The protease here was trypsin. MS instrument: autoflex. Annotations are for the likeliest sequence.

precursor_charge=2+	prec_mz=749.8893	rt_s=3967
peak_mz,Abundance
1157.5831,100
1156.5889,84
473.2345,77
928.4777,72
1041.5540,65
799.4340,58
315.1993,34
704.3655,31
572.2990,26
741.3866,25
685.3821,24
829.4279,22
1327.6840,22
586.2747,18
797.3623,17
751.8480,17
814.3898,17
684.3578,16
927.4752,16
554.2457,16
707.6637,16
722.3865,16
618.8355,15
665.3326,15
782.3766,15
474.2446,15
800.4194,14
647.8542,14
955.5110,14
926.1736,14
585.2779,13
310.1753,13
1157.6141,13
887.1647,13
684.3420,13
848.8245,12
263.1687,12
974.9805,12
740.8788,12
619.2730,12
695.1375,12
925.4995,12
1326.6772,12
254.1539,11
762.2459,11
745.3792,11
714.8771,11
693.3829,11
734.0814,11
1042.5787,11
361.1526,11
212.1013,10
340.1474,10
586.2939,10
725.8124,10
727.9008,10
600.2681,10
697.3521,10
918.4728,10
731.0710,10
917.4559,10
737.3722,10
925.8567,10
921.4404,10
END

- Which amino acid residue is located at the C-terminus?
  The residue is lysine (K).

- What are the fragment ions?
  - 310.1753: y2
- 473.2345: y3
- 572.2990: y4
- 685.3821: y5
- 799.4340: y6
- 928.4777: y7
- 1041.5540: y8
- 1156.5889: y9
- 1326.6772: y11
- 814.3898: b8
- 927.4752: b9
- 212.1013: b3-18
- 797.3623: b8-17
- 740.8788: precursor-18^2
- 741.3866: precursor-17^2
- 1157.5831: y9 M+1

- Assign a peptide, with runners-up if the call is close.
  ATGIDLENIVYYK
Assignment confidence: secure

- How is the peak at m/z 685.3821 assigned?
  mz=685.3821; ion=y5; description=the last 5 residues (IVYYK), charge 1+

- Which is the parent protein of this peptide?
  [F-actin]-monooxygenase MICAL3 (MICAL3, Q7RTP6), residues 281 to 293; the same sequence is also encoded elsewhere (other genes: 1).